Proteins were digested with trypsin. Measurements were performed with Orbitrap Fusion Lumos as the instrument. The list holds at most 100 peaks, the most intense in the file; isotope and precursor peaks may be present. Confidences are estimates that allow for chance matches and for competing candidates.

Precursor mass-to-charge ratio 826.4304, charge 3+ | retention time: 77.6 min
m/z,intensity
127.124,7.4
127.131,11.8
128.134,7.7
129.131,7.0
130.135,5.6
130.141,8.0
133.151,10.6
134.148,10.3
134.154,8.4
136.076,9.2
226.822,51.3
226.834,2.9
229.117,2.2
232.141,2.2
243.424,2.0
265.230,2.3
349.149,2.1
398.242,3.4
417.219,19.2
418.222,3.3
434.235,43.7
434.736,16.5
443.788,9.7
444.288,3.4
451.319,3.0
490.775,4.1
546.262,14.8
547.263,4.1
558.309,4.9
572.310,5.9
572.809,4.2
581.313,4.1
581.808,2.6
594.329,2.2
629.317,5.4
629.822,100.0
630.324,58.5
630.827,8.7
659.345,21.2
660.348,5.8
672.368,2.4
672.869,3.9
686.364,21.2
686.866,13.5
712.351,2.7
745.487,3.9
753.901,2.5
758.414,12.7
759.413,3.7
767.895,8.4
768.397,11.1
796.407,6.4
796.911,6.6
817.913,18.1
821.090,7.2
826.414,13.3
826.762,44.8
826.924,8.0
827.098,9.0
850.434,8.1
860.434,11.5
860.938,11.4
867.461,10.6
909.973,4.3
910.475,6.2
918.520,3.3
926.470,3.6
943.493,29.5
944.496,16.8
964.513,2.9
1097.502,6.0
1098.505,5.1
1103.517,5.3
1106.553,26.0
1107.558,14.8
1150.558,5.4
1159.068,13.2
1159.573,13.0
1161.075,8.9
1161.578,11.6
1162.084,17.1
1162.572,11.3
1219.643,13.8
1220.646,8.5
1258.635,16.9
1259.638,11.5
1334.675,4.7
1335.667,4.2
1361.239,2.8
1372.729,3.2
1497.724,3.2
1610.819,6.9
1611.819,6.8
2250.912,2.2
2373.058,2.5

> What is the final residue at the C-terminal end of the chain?
R (arginine).

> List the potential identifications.
#1 [TMTpro]-RYGADIYDIYGQVIEGQGR [99%]

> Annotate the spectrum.
127.124 tag reporter; 127.131 tag reporter; 128.134 tag reporter; 129.131 tag reporter; 130.135 tag reporter; 130.141 tag reporter; 133.151 tag reporter; 134.148 tag reporter; 134.154 tag reporter; 136.076 Imm-Y; 229.117 internal-DI; 232.141 y2; 349.149 internal-YGQ; 398.242 internal-GQVI; 417.219 y4; 418.222 y4 isotope; 434.235 b5++; 434.736 b5++ isotope; 490.775 b6++; 546.262 y5; 547.263 y5 isotope; 572.310 b7++; 572.809 b7++ isotope; 629.822 b8++; 630.324 b8++ isotope; 630.827 b8++ 2nd isotope; 659.345 y6; 660.348 y6 isotope; 686.364 b9++; 686.866 b9++ isotope; 758.414 y7; 759.413 y7 isotope; 767.895 b10++; 768.397 b10++ isotope; 796.407 b11++; 796.911 b11++ isotope; 850.434 b5-NH3; 860.434 b12++; 860.938 b12++ isotope; 867.461 b5; 909.973 b13++; 910.475 b13++ isotope; 926.470 y9-NH3; 943.493 y9; 944.496 y9 isotope; 1106.553 y10; 1107.558 y10 isotope; 1219.643 y11; 1220.646 y11 isotope; 1258.635 b8; 1259.638 b8 isotope; 1334.675 y12; 1335.667 y12 isotope; 1497.724 y13; 1610.819 y14; 1611.819 y14 isotope